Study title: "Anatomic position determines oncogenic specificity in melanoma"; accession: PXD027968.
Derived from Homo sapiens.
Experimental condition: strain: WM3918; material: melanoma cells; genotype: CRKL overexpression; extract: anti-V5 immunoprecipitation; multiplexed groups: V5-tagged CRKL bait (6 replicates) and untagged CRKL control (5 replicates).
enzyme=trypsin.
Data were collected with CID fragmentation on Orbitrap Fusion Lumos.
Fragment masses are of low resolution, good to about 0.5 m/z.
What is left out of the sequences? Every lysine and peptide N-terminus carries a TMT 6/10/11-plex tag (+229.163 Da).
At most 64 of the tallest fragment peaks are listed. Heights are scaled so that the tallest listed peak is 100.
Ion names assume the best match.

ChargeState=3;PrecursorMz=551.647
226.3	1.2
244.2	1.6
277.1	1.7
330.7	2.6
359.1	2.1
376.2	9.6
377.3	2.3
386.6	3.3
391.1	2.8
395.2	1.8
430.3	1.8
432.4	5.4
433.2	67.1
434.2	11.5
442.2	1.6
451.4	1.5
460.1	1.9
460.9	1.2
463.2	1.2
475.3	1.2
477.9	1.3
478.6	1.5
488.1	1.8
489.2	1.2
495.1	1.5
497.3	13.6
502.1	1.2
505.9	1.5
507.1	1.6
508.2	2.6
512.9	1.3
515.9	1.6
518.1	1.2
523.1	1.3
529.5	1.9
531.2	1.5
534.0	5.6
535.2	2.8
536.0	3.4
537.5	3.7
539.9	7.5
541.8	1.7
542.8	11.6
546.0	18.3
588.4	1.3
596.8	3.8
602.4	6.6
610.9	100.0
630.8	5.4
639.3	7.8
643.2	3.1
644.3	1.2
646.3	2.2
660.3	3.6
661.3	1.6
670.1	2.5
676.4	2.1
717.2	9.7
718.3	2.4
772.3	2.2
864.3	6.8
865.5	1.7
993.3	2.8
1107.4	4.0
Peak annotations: 376.2 is y1+ +K | 433.2 is y2+ +G | 660.3 is y4+ +NL | 330.7 is y4++ | 646.3 is b4+ | 717.2 is b5+ +A | 864.3 is b6+ +F | 993.3 is b7+ +E | 497.3 is b7++ | 1107.4 is b8+ +N | 610.9 is b9++ +L | 639.3 is b10++ +G | 643.2 is y4-NH3+ | 772.3 is y5-NH3+ | 377.3 is y1+ 13C | 434.2 is y2+ 13C | 644.3 is y4-NH3+ 13C | 661.3 is y4+ 13C | 718.3 is b5+ 13C | 865.5 is b6+ 13C
Ranked matches:
1. SLSEAFENLGK - 99%
PTMs: only the fixed ones | Molecular formula: C68[13C]8H123N15[15N]2O23 | Calculated monoisotopic mass: 1651.9187 Da | Intensity explained: 66% | Cleavages seen: 7 of 10 | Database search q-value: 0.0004 | Protein: Holliday junction recognition protein (HJURP, Q8NCD3) | Measured neutral mass: 1651.919 Da